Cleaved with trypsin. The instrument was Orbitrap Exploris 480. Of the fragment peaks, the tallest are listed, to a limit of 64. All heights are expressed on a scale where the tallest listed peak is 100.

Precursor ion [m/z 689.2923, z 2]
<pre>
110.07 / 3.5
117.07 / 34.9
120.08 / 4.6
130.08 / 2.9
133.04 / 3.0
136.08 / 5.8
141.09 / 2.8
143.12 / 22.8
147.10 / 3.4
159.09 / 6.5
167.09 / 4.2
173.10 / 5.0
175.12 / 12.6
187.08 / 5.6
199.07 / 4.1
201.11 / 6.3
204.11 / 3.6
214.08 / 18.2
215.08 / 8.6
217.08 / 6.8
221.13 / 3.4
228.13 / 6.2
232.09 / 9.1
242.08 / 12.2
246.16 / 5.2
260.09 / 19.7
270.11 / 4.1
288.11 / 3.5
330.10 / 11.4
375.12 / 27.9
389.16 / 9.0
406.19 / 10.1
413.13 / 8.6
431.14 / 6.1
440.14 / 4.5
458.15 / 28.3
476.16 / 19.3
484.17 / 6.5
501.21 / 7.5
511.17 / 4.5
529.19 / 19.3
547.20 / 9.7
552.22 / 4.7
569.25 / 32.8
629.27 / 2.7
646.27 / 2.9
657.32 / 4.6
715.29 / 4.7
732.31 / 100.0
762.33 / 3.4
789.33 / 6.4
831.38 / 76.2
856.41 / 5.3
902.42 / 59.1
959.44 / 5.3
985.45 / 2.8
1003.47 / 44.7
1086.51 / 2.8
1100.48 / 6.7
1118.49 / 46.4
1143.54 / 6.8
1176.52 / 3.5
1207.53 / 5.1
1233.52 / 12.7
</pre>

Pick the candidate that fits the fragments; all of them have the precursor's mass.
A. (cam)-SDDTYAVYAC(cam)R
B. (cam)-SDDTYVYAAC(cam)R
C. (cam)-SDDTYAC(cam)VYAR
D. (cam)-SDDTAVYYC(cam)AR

(D)
Matched b and y ion counts: 10 for A, 9 for B, 9 for C and 14 for D.

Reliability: 85%
Labelled peaks: y1 at 175.12, y2 at 246.16, y3 at 406.19, y4 at 569.25, y5 at 732.31, y6 at 831.38, y7 at 902.42, y8 at 1003.47, y9 at 1118.49, y10 at 1233.52, b2 at 260.09, b4 at 476.16, b5 at 547.20, b6 at 646.27, y3-NH3 at 389.16, y4-NH3 at 552.22, y5-NH3 at 715.29, y8-H2O at 985.45, y9-H2O at 1100.48, b2-H2O at 242.08, b4-H2O at 458.15, b5-H2O at 529.19, a1 at 117.07, a2 at 232.09, internal-DT at 217.08, C(cam) immonium at 133.04, Y immonium at 136.08